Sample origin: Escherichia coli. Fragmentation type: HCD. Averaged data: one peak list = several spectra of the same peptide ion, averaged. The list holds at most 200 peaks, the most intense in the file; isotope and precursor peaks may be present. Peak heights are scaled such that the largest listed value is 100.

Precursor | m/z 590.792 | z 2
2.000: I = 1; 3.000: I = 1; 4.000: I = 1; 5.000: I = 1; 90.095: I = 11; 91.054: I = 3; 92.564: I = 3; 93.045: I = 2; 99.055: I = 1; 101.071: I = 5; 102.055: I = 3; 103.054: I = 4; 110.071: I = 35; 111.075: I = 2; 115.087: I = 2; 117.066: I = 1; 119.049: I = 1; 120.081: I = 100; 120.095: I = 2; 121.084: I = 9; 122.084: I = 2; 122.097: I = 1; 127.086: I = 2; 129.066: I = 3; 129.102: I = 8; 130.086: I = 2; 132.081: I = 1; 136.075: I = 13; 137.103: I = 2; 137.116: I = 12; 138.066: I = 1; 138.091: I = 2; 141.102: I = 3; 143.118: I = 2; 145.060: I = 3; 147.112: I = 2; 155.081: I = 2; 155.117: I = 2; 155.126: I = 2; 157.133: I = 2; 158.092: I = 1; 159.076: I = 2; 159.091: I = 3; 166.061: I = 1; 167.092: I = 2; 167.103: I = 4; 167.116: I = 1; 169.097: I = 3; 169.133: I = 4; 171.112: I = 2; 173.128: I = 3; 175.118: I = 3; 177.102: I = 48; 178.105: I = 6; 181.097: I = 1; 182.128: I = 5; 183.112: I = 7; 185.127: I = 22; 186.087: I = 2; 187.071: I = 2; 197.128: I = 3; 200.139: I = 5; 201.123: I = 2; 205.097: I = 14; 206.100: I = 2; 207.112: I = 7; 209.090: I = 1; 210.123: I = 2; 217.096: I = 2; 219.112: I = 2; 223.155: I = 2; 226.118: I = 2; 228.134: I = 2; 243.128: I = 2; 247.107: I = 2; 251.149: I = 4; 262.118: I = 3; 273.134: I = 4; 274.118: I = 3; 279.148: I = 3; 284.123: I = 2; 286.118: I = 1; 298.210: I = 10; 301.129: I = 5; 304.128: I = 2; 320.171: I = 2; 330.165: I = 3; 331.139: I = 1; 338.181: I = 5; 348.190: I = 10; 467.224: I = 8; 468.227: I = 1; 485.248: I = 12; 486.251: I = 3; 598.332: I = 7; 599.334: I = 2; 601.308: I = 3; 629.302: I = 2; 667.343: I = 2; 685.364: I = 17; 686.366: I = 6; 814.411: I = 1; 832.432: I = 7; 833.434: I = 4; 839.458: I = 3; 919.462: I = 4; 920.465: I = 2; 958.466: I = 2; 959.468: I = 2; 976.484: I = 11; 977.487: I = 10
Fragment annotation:
- imm. H, 110.071
- imm. H isotope, 111.075
- internal-GS-CO, 117.066
- imm. F, 120.081
- imm. F isotope, 121.084
- imm. Y, 136.075
- internal-GS, 145.060
- y1-H2O, 167.116
- internal-SL-CO, 173.128
- a2, 177.102
- a2 isotope, 178.105
- internal-SL-H2O, 183.112
- y1, 185.127
- internal-SL, 201.123
- b2, 205.097
- b2 isotope, 206.100
- internal-LH-CO, 223.155
- internal-LH, 251.149
- b3, 262.118
- internal-HY-CO, 273.134
- internal-HY, 301.129
- internal-SLH-H2O, 320.171
- b4-H2O, 331.139
- internal-SLH, 338.181
- y2, 348.190
- y3, 485.248
- y3 isotope, 486.251
- y4, 598.332
- y4 isotope, 599.334
- y5, 685.364
- y5 isotope, 686.366
- y6, 832.432
- y6 isotope, 833.434
- y7, 919.462
- y7 isotope, 920.465
- y8-H2O, 958.466
- y8-H2O isotope, 959.468
- y8, 976.484
- y8 isotope, 977.487
Candidate: GFGSFSLHYR(+10.01)
Assignment confidence: high
Modifications: a heavy SILAC label on R10 | Molecular formula: C49[13C]6H75N11[15N]4O14 | Calculated mass: 1179.5701 Da | Share of listed intensity explained: 67% | Bonds covered: 8 of 9 | Protein's organism: Escherichia coli | Residues whose order the peaks leave open: G1-F2